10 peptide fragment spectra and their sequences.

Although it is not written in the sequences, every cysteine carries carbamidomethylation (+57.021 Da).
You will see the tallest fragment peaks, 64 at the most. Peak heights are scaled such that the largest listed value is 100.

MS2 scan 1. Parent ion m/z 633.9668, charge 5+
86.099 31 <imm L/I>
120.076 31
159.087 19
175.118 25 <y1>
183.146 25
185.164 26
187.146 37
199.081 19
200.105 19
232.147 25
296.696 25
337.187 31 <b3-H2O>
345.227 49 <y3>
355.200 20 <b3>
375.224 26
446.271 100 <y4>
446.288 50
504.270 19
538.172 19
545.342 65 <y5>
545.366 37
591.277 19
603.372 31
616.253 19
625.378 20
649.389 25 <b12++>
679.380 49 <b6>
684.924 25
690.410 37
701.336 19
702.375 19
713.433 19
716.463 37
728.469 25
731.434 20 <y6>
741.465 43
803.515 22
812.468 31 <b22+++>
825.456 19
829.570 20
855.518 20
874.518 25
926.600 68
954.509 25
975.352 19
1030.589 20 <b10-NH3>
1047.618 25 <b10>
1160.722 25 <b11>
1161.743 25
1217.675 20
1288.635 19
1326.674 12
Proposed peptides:
#1 KPEPQVLAALLHALPLKEDLEEWVTIGR, high, 90%
Molecular formula: C146H237N37O41
Protein match: Importin-4 (IPO4, Q8TEX9)
Measured neutral mass: 3164.798 Da

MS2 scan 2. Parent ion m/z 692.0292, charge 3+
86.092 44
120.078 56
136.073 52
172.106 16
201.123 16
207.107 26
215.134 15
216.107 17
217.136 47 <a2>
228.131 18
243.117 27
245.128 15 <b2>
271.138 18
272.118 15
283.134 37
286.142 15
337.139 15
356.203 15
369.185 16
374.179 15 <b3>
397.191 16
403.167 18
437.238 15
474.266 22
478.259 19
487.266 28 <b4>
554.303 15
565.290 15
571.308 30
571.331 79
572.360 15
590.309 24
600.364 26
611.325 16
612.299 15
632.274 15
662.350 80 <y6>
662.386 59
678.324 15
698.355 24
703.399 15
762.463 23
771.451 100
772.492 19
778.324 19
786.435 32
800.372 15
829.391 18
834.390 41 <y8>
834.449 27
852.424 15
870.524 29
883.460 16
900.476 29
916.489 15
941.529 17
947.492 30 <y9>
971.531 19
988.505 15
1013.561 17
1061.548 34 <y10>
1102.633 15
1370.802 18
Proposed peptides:
#1 MIELLADNINLGDPSSMLK, high, 90%
Molecular formula: C89H152N22O30S2
Protein match: HEAT repeat-containing protein 1 (HEATR1, Q9H583)
Measured neutral mass: 2073.066 Da

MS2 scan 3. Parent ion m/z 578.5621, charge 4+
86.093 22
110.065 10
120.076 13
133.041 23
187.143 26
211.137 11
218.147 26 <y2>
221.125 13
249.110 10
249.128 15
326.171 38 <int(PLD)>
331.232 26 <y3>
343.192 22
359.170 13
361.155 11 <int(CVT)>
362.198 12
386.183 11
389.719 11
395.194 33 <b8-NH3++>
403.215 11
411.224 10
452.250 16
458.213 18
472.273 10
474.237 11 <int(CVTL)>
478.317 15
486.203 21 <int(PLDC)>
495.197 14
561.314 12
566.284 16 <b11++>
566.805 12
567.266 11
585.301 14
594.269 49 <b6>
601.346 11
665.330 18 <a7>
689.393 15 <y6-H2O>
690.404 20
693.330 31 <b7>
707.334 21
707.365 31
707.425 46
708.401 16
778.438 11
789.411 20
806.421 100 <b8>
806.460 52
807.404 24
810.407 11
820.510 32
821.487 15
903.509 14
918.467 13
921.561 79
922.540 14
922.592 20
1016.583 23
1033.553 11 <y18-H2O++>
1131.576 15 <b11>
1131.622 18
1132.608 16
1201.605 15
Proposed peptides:
#1 VGADNHVLPLDCVTLQTFLAK, high, 90%
Molecular formula: C103H167N27O31S
Protein match: Glycogen debranching enzyme (AGL, P35573)
Measured neutral mass: 2310.219 Da

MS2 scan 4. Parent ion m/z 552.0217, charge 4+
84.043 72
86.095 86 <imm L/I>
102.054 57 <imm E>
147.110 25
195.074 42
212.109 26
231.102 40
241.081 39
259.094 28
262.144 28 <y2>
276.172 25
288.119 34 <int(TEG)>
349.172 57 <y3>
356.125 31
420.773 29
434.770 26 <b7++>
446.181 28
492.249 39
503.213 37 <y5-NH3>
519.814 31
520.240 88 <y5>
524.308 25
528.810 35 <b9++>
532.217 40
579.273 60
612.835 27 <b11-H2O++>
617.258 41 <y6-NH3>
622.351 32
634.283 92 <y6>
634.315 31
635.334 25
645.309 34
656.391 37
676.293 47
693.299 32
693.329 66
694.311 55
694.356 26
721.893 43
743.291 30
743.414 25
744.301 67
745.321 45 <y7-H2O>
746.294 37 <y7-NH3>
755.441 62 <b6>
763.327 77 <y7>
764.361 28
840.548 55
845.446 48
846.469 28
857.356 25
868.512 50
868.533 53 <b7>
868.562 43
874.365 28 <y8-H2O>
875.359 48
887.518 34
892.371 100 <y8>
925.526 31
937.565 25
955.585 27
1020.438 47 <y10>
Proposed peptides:
#1 RKLEEVLSTEGAEENGNSDK, very high, 99%
Molecular formula: C89H149N27O38
Protein match: Protein phosphatase 1G (PPM1G, O15355)
Measured neutral mass: 2204.058 Da

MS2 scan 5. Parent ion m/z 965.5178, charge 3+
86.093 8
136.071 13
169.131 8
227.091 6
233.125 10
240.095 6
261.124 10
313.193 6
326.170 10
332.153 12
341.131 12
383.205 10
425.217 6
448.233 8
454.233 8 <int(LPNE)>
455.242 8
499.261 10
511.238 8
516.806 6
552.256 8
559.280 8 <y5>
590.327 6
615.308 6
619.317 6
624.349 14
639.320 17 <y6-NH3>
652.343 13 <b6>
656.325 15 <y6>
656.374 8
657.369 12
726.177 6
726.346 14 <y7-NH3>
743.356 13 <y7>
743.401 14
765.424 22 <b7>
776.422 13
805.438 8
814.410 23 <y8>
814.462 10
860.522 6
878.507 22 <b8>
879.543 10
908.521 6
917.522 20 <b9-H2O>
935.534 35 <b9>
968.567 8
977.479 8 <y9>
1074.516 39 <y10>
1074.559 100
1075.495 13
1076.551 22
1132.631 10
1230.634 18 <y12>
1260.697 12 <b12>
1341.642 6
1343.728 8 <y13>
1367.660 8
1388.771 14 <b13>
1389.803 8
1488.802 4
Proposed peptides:
#1 TPLPNEILGPVEQYLGVPYASPPTGER, high, 90%
Molecular formula: C132H204N32O41
Protein match: Neuroligin-4, X-linked (NLGN4X, Q8N0W4)
Measured neutral mass: 2893.532 Da

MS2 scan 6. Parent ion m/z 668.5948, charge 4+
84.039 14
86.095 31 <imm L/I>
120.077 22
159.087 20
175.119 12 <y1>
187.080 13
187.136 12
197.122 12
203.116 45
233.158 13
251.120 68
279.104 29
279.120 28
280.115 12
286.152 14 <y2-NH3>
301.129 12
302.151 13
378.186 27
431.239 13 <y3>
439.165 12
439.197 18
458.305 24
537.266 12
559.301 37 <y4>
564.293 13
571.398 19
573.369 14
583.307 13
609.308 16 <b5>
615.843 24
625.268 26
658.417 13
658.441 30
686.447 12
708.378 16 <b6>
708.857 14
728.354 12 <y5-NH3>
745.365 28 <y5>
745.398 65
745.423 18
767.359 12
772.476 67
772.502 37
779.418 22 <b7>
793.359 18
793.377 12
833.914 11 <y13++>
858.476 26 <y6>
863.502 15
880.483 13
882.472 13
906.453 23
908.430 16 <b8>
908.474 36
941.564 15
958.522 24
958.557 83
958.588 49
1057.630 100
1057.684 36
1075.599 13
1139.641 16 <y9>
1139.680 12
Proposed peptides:
#1 LTEHQVAEPPEDWPALIWQQQR, high, 90%
Molecular formula: C121H179N33O36
Protein match: Enhancer of mRNA-decapping protein 4 (EDC4, Q6P2E9)
Measured neutral mass: 2670.350 Da

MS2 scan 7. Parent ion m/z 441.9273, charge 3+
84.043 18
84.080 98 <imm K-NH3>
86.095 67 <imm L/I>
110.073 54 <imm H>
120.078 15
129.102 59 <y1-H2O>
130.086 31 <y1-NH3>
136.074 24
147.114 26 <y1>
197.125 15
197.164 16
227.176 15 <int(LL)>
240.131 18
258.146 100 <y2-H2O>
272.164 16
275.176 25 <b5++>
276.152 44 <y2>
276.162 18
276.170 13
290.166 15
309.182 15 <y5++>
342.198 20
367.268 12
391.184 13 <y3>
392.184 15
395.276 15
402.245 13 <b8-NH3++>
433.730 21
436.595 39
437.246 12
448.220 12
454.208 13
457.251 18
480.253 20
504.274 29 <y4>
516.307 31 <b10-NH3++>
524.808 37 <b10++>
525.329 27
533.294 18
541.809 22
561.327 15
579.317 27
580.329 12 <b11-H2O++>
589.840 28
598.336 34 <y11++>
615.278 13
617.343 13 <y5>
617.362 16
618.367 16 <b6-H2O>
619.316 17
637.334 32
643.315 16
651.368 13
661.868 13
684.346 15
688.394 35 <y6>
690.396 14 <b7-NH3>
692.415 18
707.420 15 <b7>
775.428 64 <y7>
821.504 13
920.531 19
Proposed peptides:
#1 KLGIHSALLDEK, very high, 99%
Molecular formula: C59H102N16O18
Protein match: Glutaredoxin-related protein 5, mitochondrial (GLRX5, Q86SX6)
Measured neutral mass: 1322.760 Da

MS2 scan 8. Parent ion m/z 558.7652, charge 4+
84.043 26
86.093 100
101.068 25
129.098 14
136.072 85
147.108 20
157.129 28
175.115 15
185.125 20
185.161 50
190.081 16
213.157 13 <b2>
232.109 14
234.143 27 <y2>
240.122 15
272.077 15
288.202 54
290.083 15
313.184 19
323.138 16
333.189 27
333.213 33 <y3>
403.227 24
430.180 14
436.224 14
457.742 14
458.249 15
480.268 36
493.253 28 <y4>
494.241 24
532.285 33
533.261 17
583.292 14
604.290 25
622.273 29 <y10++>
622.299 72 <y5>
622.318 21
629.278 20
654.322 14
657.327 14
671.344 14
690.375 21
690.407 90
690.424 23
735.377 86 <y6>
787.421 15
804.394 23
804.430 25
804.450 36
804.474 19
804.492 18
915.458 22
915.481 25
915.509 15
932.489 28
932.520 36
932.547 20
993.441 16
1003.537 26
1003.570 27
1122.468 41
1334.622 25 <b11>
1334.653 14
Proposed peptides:
#1 LVNSQYHFTDEYLECVSK, high, 90%
Molecular formula: C99H146N24O33S
Protein match: Glypican-4 (GPC4, O75487)
Measured neutral mass: 2231.032 Da

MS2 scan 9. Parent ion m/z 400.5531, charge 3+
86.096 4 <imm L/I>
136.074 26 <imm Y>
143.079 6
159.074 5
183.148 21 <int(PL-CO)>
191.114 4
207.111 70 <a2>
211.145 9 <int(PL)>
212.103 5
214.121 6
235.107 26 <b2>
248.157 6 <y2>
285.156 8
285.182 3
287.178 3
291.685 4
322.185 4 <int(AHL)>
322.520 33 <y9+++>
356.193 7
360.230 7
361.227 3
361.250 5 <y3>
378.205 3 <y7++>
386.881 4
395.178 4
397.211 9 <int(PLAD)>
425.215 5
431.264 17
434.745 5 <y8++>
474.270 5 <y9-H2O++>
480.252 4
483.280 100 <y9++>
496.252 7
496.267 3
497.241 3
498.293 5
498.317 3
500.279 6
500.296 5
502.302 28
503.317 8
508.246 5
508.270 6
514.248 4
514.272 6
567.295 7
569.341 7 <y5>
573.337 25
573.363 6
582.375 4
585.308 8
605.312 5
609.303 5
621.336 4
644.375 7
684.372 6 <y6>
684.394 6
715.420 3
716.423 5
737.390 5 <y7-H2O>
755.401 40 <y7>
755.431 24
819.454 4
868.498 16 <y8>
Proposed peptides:
#1 AYPLADAHLTK, very high, 99%
Molecular formula: C55H86N14O16
Protein match: NHP2-like protein 1 (SNU13, P55769)
Measured neutral mass: 1198.637 Da

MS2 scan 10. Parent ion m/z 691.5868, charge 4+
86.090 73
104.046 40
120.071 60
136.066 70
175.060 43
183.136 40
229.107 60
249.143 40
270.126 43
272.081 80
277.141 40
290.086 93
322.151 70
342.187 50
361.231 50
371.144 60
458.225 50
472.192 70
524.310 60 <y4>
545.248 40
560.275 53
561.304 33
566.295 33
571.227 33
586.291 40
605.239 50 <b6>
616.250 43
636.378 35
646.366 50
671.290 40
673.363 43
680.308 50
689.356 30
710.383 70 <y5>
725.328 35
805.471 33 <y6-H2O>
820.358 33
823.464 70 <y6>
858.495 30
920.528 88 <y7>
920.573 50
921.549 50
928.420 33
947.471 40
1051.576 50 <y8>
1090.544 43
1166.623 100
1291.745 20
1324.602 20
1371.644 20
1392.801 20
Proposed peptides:
#1 SDSVTDSGPTFNYLLDMPLWYLTK, high, 90%
Molecular formula: C127H187N27O40S
Protein match: DNA topoisomerase 2-alpha (TOP2A, P11388)
Measured neutral mass: 2762.318 Da

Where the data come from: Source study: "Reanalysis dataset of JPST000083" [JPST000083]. Taxonomy: Homo sapiens. iPSC protein digest analysed without prefractionation on a two-meter monolithic silica C18 capillary column coupled to a TripleTOF 5600; data searched with ProteinPilot, X!Tandem and Comet against UniProt/Swiss-Prot human. The sample was digested using trypsin. Spectrometer: TripleTOF 5600.